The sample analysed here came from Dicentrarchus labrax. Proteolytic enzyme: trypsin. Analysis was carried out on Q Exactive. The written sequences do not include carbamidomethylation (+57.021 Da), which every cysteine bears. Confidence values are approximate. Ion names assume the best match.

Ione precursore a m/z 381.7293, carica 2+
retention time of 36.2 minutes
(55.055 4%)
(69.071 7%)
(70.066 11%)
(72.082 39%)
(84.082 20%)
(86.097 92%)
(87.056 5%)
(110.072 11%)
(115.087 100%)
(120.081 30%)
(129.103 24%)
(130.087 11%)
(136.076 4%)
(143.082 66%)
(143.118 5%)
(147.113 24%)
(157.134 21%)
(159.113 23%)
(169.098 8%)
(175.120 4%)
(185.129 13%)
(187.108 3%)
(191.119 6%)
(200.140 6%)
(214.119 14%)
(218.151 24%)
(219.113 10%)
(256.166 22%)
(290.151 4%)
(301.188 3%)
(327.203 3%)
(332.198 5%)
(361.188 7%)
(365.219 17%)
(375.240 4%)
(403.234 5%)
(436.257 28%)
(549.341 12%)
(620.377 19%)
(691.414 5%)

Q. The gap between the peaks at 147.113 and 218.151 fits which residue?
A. Here the gap is 71.038, a match for alanine (A) with its residue mass of 71.037.

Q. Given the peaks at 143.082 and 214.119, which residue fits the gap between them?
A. The gap is 71.037, which matches alanine (A), residue mass 71.037.

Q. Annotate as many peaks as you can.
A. y(1) +K at 147.113; y(2) +A at 218.151; y(3) +F at 365.219; y(4) +A at 436.257; y(5) +I at 549.341; y(6) +A at 620.377; y(7) +A at 691.414; b(2) +AA at 143.082; b(3) +A at 214.119; b(4) +I at 327.203; y(1)-H2O at 129.103; y(1)-NH3 at 130.087; y(2)-H2O at 200.140; a(2) at 115.087; int(AI-CO) at 157.134; int(AI) at 185.129; int(AF-CO) at 191.119; int(AF) at 219.113; int(AAI) at 256.166; int(AFA) at 290.151; int(IAF) at 332.198; int(AIAF) at 403.234; Imm-K-NH3 at 84.082; Imm-L/I at 86.097; Imm-F at 120.081

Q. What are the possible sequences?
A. AAAIAFAK
Confidence: 0.99

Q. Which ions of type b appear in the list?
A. b2, b3 and b4.

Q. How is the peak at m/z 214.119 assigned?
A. It is b(3) at m/z 214.119: the first 3 residues (AAA), charge 1+.

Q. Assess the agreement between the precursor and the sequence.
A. We calculate m/z 381.7291, so the error is +0.6 ppm.